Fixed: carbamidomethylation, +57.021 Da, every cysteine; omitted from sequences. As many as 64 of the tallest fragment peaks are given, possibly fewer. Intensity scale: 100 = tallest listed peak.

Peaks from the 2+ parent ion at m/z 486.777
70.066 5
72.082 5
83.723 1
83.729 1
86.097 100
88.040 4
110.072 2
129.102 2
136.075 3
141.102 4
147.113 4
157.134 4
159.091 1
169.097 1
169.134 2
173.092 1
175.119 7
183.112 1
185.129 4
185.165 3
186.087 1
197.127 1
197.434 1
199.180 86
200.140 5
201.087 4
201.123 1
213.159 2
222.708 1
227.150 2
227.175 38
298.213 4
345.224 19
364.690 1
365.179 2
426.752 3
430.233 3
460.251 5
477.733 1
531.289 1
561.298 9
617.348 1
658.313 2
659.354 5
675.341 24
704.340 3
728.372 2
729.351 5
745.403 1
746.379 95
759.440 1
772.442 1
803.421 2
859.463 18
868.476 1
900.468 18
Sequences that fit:
1. ILANTDGLR (99%)
Modified residues: none
Elemental formula: C41H73N13O14
Monoisotopic mass: 971.5400 Da
Order not shown by the fragments: G7-L8
Ion assignments:
mz,ion
86.097,imm L/I
88.040,imm D
157.134,internal-LA-CO
175.119,y(1)
185.129,internal-LA
186.087,internal-AN
199.180,a(2)
227.175,b(2)
298.213,b(3)
345.224,y(3)
364.690,y(7)-H2O++
365.179,y(7)-NH3++
430.233,y(8)++
460.251,y(4)
561.298,y(5)
658.313,y(6)-NH3
675.341,y(6)
728.372,y(7)-H2O
729.351,y(7)-NH3
746.379,y(7)
859.463,y(8)

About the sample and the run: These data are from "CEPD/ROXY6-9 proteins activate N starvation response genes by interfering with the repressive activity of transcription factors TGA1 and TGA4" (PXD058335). Sample organism: Arabidopsis thaliana. Sample conditions: strain: Col-0; material: root; treatment: biotin 150 µM, 1 h; extract: streptavidin pull-down of biotinylated proteins. Peptides were produced with trypsin as the protease. Spectrometer: Q Exactive HF. Fragment peaks have been charge-reduced to 1+ wherever their charge could be determined.